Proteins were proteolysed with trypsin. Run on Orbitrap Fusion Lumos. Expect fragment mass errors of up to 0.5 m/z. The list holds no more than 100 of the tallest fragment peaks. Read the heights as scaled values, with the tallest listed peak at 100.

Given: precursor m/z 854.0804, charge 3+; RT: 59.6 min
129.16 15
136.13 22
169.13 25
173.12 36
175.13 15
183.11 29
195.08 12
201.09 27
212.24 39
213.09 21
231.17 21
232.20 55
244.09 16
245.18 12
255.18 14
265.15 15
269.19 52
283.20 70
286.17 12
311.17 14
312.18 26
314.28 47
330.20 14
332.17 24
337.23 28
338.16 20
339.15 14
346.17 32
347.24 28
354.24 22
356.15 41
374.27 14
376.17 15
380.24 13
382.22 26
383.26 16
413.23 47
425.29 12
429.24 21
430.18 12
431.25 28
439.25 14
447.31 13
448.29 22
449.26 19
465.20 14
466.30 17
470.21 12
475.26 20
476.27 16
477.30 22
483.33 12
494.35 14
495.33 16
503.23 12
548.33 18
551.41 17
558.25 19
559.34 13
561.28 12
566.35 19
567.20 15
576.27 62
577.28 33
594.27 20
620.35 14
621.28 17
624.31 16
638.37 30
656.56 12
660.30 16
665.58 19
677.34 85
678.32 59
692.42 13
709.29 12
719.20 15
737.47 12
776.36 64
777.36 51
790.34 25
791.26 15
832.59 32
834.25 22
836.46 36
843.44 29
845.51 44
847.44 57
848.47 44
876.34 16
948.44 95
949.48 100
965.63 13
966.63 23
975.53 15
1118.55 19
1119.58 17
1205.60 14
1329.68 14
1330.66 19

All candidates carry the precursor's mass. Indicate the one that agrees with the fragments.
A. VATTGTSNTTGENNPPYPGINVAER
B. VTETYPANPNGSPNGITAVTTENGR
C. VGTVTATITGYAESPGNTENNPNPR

(B)
The b and y ions that match come to 3 for A, 22 for B and 5 for C.

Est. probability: 0.99
Assignments: {"948.44": "y9", "677.34": "y6", "776.36": "y7", "576.27": "y5", "847.44": "y8", "232.20": "y2", "413.23": "b4-H2O", "173.12": "a2", "346.17": "y3", "183.11": "b2-H2O", "431.25": "b4", "201.09": "b2", "312.18": "b3-H2O", "136.13": "immonium Y", "475.26": "y4", "594.27": "b5", "1118.55": "y11", "665.58": "y13^2", "558.25": "y5-H2O", "660.30": "y6-NH3", "876.34": "b8", "175.13": "y1", "1329.68": "y13", "330.20": "b3", "737.47": "y15^2"}